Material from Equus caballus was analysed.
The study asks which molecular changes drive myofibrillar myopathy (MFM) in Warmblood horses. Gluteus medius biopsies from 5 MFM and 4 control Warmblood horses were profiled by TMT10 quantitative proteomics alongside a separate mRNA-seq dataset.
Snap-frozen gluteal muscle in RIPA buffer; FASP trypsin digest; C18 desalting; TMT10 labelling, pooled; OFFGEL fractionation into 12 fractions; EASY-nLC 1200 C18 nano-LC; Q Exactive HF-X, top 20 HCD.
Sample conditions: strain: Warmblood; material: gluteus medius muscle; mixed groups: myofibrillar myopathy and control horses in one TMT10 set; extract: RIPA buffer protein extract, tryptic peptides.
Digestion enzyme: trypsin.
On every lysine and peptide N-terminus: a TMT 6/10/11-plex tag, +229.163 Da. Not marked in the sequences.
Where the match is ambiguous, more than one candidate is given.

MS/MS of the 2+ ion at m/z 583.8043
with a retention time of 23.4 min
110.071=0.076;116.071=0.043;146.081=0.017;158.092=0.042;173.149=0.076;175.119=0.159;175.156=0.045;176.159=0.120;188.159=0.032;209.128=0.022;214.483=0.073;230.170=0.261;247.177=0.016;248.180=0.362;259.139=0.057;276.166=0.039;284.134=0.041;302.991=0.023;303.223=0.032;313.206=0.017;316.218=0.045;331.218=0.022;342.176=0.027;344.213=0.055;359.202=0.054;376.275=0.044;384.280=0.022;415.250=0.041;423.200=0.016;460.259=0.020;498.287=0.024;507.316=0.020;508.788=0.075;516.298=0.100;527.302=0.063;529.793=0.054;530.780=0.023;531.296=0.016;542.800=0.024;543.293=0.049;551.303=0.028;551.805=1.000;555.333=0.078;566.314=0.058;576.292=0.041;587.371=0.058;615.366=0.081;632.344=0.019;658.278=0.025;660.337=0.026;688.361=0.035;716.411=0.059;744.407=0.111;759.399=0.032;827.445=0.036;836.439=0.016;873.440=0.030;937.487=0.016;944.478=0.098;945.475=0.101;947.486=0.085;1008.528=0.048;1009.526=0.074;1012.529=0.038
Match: NATVEM[+15.9949]TR
Confidence in the match: high, 99%
Modified residues: oxidation on M6
Molecular formula: C44[13C]4H84N13[15N]O17S
Share of listed intensity explained: 51%
Bond coverage: 7 of 7
Protein match: Mothers against decapentaplegic homolog (SMAD2, A0A9L0RBE1)
Position in protein: 388-395
Ions assigned:
110.071=0.076 n/a;116.071=0.043 n/a;146.081=0.017 n/a;158.092=0.042 y1-NH3;173.149=0.076 n/a;175.119=0.159 y1;175.156=0.045 n/a;176.159=0.120 n/a;188.159=0.032 n/a;209.128=0.022 n/a;214.483=0.073 n/a;230.170=0.261 intact tag;247.177=0.016 n/a;248.180=0.362 n/a;259.139=0.057 y2-NH3;276.166=0.039 y2;284.134=0.041 n/a;302.991=0.023 n/a;303.223=0.032 n/a;313.206=0.017 n/a;316.218=0.045 a1;331.218=0.022 n/a;342.176=0.027 n/a;344.213=0.055 b1;359.202=0.054 y3-CH4SO;376.275=0.044 n/a;384.280=0.022 n/a;415.250=0.041 b2;423.200=0.016 y3;460.259=0.020 n/a;498.287=0.024 b3-H2O;507.316=0.020 n/a;508.788=0.075 n/a;516.298=0.100 b3;527.302=0.063 n/a;529.793=0.054 n/a;530.780=0.023 n/a;531.296=0.016 n/a;542.800=0.024 n/a;543.293=0.049 n/a;551.303=0.028 n/a;551.805=1.000 prec-CH4SO++;555.333=0.078 n/a;566.314=0.058 n/a;576.292=0.041 n/a;587.371=0.058 a4;615.366=0.081 b4;632.344=0.019 n/a;658.278=0.025 n/a;660.337=0.026 n/a;688.361=0.035 y6-CH4SO;716.411=0.059 a5;744.407=0.111 b5;759.399=0.032 y7-CH4SO;827.445=0.036 b6-CH4SO;836.439=0.016 n/a;873.440=0.030 b6-H2O;937.487=0.016 n/a;944.478=0.098 n/a;945.475=0.101 n/a;947.486=0.085 n/a;1008.528=0.048 n/a;1009.526=0.074 n/a;1012.529=0.038 n/a